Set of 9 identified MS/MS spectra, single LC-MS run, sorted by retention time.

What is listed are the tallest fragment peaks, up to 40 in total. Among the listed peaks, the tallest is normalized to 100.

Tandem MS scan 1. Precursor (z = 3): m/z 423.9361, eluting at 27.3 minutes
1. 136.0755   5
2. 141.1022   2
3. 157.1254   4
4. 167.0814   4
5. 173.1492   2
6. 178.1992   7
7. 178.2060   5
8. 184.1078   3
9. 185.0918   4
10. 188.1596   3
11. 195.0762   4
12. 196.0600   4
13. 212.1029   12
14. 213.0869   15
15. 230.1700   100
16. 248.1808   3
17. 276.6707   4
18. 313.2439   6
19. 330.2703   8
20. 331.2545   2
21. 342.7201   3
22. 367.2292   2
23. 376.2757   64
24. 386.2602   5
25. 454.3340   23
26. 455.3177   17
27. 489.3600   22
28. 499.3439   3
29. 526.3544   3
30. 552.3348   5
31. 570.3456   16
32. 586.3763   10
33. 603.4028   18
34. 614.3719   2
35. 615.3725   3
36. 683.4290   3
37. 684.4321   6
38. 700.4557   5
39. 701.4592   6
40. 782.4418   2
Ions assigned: tag ion at 230.1700, y1 at 376.2757, y2 at 489.3600, y3 at 603.4028, b2 at 455.3177, b3 at 570.3456, int(PD) at 213.0869, int(PN) at 212.1029, y3-NH3 at 586.3763, a1 at 330.2703, y4 at 700.4557, b3-H2O at 552.3348, int(PD-CO) at 185.0918, b3-H2O++ at 276.6707, int(PN-CO) at 184.1078, y4-NH3 at 683.4290
Best hit: K(+229.16)PDPNIK(+229.16) (prob. 85%)

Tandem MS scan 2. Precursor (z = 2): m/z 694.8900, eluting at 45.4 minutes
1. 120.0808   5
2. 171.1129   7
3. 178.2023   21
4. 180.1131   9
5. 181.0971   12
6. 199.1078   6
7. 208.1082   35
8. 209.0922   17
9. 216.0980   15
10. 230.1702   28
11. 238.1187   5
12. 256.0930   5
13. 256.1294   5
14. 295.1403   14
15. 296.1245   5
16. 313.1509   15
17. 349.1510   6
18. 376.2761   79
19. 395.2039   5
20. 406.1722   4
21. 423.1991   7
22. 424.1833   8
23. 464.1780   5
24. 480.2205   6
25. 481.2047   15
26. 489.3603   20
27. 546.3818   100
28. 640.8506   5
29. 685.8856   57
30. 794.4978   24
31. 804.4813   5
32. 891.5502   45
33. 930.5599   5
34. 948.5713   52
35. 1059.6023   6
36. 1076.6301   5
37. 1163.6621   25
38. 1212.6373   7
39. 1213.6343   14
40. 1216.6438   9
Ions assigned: y3 at 546.3818, y1 at 376.2761, p-H2O++ at 685.8856, y7 at 948.5713, y6 at 891.5502, b2-H2O at 208.1082, tag ion at 230.1702, y9 at 1163.6621, y5 at 794.4978, y2 at 489.3603, b2-NH3 at 209.0922, int(SQ) at 216.0980, b5-NH3 at 481.2047, b3 at 313.1509, b3-H2O at 295.1403, int(PT-H2O) at 181.0971, b4-NH3 at 424.1833, int(GI) at 171.1129, b4-H2O at 423.1991, y8-NH3 at 1059.6023, int(PT) at 199.1078, b5-H2O at 480.2205, Imm-F at 120.0808, int(GPT) at 256.1294, int(GPT-H2O) at 238.1187, b3-NH3 at 296.1245, y7-H2O at 930.5599, y8 at 1076.6301
Best hit: QPSQGPTFGIK(+229.16) (prob. 99%)

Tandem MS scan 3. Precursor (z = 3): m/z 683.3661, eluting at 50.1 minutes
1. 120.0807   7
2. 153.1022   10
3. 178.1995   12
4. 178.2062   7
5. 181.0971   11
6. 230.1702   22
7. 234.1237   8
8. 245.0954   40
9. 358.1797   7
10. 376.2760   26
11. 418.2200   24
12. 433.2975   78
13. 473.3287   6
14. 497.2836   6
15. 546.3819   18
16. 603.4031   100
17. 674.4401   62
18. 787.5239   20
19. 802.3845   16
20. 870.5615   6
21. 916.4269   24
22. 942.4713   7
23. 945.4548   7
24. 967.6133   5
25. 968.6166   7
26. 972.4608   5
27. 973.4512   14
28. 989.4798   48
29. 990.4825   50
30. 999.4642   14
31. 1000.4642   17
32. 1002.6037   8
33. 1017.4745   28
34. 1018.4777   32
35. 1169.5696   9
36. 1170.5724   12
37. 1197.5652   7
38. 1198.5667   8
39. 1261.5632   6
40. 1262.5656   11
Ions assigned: y4 at 603.4031, y2 at 433.2975, y5 at 674.4401, a9 isotope at 990.4825, a9 at 989.4798, b2-NH3 at 245.0954, b9 isotope at 1018.4777, b9 at 1017.4745, y1 at 376.2760, b8 at 916.4269, b3 at 418.2200, tag ion at 230.1702, y6 at 787.5239, y3 at 546.3819, b9-H2O isotope at 1000.4642, b7 at 802.3845, b9-H2O at 999.4642, b11-CH4SO isotope at 1198.5667, a2 at 234.1237, int(PM(+15.99)I) at 358.1797, b11-CH4SO at 1197.5652, Imm-F at 120.0807, y7-CH4SO at 870.5615, b11 at 1261.5632, y8-CH4SO at 967.6133
Best hit: NFRPGTENTPM(+15.99)IAGLGK(+229.16) (prob. 95%)

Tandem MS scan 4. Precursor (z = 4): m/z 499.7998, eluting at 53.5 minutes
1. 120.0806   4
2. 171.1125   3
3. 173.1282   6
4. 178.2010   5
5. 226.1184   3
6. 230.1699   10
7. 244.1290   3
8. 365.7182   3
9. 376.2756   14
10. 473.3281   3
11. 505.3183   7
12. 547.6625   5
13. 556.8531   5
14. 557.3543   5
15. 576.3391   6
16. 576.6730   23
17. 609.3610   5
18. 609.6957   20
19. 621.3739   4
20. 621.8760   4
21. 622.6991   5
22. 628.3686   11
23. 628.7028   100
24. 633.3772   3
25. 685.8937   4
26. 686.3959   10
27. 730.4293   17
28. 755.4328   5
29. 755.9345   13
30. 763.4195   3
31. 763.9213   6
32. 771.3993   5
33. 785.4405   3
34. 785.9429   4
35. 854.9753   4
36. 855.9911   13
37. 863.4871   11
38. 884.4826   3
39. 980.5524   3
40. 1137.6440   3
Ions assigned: y4 at 730.4293, y1 at 376.2756, y14+++ at 628.3686, tag ion at 230.1699, y2 at 505.3183, y12+++ at 576.3391, y7++ isotope at 557.3543, y7++ at 556.8531, y13+++ at 609.3610, y9++ at 685.8937, y8++ isotope at 621.8760, y8++ at 621.3739, b2 at 171.1125, b8 at 884.4826, y3 at 633.3772, y4++ at 365.7182, int(GVS-H2O) at 226.1184, int(GVS) at 244.1290
Best hit: LGVSIREELLRPQEK(+229.16) (prob. 99%)

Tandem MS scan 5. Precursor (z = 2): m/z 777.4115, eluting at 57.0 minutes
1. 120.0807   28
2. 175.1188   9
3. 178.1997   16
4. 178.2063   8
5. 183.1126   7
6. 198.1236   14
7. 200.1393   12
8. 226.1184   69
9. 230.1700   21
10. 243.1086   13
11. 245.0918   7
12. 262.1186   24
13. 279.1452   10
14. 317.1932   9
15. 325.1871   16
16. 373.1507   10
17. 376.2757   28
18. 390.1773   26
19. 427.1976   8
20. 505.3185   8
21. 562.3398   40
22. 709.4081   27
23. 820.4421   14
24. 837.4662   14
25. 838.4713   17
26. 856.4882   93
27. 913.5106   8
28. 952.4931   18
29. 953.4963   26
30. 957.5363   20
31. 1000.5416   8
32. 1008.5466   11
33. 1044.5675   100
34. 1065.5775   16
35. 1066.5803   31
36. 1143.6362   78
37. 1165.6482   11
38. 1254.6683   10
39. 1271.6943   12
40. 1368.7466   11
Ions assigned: y3 at 562.3398, y1 at 376.2757, Imm-F at 120.0807, y4 at 709.4081, b3 at 390.1773, b2 at 262.1186, tag ion at 230.1700, y6 at 952.4931, y7 at 1065.5775, y5 at 837.4662, y5-NH3 at 820.4421, b3-NH3 at 373.1507, y2 at 505.3185, b2-NH3 at 245.0918
Best hit: FNQVLDQFGEK(+229.16) (prob. 99%)

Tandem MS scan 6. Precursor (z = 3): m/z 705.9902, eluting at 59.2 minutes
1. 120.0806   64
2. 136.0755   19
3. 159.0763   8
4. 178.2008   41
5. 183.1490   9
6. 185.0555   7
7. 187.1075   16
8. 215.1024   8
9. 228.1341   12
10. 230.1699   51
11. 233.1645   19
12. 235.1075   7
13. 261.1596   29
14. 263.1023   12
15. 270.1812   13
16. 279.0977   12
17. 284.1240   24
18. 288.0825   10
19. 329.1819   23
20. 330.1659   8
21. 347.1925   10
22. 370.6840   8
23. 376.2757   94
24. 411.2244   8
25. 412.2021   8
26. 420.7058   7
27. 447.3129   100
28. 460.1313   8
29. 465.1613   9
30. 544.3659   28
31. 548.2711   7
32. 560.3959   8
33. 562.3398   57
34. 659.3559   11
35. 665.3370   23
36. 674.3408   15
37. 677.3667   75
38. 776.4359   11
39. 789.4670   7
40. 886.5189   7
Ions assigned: y2 at 447.3129, y1 at 376.2757, y4 at 677.3667, Imm-F at 120.0806, y3 at 562.3398, tag ion at 230.1699, Imm-Y at 136.0755, int(DV-CO) at 187.1075, b3 at 270.1812, int(YD) at 279.0977, int(DF) at 263.1023, y4-H2O at 659.3559, y5 at 776.4359, int(DGD) at 288.0825, int(YDAD) at 465.1613, int(DV) at 215.1024, int(DF-CO) at 235.1075, b5 at 548.2711
Best hit: LGVYDADGDGDFDVDDAK(+229.16) (prob. 90%)

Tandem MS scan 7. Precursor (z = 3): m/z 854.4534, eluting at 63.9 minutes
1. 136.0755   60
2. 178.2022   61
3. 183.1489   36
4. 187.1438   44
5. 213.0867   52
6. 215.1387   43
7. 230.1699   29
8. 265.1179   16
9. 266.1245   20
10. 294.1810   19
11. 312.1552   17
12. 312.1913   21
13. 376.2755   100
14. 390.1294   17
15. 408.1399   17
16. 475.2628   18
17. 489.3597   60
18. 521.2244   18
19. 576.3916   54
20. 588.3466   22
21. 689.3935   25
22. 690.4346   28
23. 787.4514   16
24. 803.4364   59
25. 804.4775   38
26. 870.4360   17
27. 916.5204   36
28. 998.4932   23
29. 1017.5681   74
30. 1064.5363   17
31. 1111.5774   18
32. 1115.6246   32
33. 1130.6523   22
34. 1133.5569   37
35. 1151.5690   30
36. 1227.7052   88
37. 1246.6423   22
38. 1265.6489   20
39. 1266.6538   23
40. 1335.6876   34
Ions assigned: y1 at 376.2755, Imm-Y at 136.0755, y2 at 489.3597, y3 at 576.3916, int(PD) at 213.0867, y5 at 804.4775, y8 at 1115.6246, tag ion at 230.1699, y4 at 690.4346, b8 at 998.4932, b11-H2O isotope at 1266.6538, int(HQ) at 266.1245, b11-H2O at 1265.6489, b9 at 1111.5774, b4 at 521.2244, b3-H2O at 390.1294, b3 at 408.1399, int(PDV) at 312.1552, b7 at 870.4360, a2 at 265.1179, y5-NH3 at 787.4514
Best hit: EYDLIVHQLATYPDVNNSIK(+229.16) (prob. 99%)

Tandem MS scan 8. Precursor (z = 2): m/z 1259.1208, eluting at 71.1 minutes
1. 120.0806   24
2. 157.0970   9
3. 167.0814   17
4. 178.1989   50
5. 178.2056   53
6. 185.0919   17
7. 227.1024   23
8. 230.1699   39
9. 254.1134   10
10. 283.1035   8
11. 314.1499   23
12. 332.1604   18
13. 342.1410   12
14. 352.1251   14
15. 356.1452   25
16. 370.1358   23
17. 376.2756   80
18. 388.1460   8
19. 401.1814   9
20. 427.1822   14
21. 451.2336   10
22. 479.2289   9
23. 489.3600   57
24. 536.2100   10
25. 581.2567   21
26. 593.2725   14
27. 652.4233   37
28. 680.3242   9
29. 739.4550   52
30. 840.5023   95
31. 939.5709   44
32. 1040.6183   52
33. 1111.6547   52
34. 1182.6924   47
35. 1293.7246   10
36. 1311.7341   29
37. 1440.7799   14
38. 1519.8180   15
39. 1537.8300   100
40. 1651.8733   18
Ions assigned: y12 at 1537.8300, y5 at 840.5023, y1 at 376.2756, y2 at 489.3600, y8 at 1111.6547, y4 at 739.4550, y7 at 1040.6183, y9 at 1182.6924, y6 at 939.5709, tag ion at 230.1699, y3 at 652.4233, y10 at 1311.7341, int(PEE) at 356.1452, Imm-F at 120.0806, int(PE) at 227.1024, b4-H2O at 370.1358, int(PSF-H2O) at 314.1499, int(PSF) at 332.1604, y13 at 1651.8733, int(SP) at 185.0919, int(SP-H2O) at 167.0814, y12-H2O at 1519.8180, int(PEEA) at 427.1822, int(PSFFN) at 593.2725, y11 at 1440.7799, y10-H2O at 1293.7246, int(PSFF) at 479.2289, int(SP-CO) at 157.0970, b4 at 388.1460, b3-H2O at 283.1035
Best hit: EGNSPSFFNPEEAATVTSYLK(+229.16) (prob. 99%)

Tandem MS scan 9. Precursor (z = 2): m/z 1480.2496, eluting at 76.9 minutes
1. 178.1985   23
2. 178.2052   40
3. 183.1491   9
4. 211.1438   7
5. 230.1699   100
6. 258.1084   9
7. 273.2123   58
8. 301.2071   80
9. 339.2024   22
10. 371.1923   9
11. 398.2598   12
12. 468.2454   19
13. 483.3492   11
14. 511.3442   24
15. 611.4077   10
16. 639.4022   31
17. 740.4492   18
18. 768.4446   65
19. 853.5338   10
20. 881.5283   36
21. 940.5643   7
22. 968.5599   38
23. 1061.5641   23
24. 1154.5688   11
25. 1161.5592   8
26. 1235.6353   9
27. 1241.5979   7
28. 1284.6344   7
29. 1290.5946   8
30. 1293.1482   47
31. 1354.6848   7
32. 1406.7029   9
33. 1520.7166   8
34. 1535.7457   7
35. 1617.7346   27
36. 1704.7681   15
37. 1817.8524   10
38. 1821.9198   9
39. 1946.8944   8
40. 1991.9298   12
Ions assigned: tag ion at 230.1699, b1 at 301.2071, b5 at 768.4446, a1 at 273.2123, b21++ at 1293.1482, b7 at 968.5599, b6 at 881.5283, b4 at 639.4022, b3 at 511.3442, b17++ at 1061.5641, int(PLQ) at 339.2024, int(PLQE) at 468.2454, a5 at 740.4492, b2 at 398.2598, y17 at 1991.9298, a3 at 483.3492, a4 at 611.4077, a6 at 853.5338, int(LQE) at 371.1923, y12 at 1406.7029, b20++ at 1235.6353, int(PL-CO) at 183.1491, int(QE) at 258.1084, b21-NH3++ at 1284.6344, a7 at 940.5643, y13 at 1535.7457, int(PL) at 211.1438
Best hit: (+229.16)-APLQELSPTEEEALRLDFSNN(+0.98)GWL (prob. 98%)

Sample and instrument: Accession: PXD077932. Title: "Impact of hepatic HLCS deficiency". Species of origin: Mus musculus. Sample conditions: run type: fraction series; material: liver; genotype: Hlcs floxed; time: 24 h fasted; tmt mix: eGFP-injected control and iCre-injected Hlcs liver knockout; fraction: 13. The proteins were cleaved with trypsin. Fragmentation: HCD; instrument: Orbitrap Fusion Lumos.